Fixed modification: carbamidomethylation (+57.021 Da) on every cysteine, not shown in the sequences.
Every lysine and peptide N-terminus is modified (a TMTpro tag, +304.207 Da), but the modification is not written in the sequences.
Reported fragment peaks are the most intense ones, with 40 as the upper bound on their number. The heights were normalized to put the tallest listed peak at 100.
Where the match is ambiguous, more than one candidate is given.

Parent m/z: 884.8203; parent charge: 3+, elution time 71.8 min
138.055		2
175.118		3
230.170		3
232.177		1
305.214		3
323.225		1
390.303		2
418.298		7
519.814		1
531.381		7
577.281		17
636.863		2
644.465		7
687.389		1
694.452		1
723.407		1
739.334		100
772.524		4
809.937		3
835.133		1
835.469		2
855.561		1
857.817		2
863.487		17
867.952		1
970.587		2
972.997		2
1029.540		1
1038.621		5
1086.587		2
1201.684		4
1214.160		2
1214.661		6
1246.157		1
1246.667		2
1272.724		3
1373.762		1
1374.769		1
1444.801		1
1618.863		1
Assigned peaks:
y1 +R 175.118
y3 +SK 694.452
y7 1038.621
y7 2+ 519.814
y8 +Y 1201.684
y9 +A 1272.724
y9 2+ 636.863
y10 +T 1373.762
y10 2+ 687.389
y11 +A 1444.801
y13 +SS 1618.863
y13 2+ 809.937
b1 +L 418.298
b2 +L 531.381
b3 +L 644.465
b4 +Q 772.524
b5-CH4SO 855.561
b6-CH4SO 970.587
a1 390.303
p-CH4SO 3+ 863.487
tag ion 305.214
y10 iso1 1374.769
Likeliest peptide: LLLQM(+15.99)DSSATAYGSTVSKR
Conf.: high, 99%
Lower-ranked matches: none found
Elemental formula: C102[13C]14H196N26[15N]4O37S; Calculated mass: 2651.4449 Da; Matched intensity: 34%; Protein: Apolipoprotein B-100 (APOB, P04114); Position in protein: 1146-1164; Measured neutral mass: 2651.439 Da; Order not shown by the fragments: M5-D6, G13-V16, S17-K18

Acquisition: The sample was prepared from Homo sapiens. Proteins were cut into peptides with trypsin. Measured on Orbitrap Exploris 480 (HCD).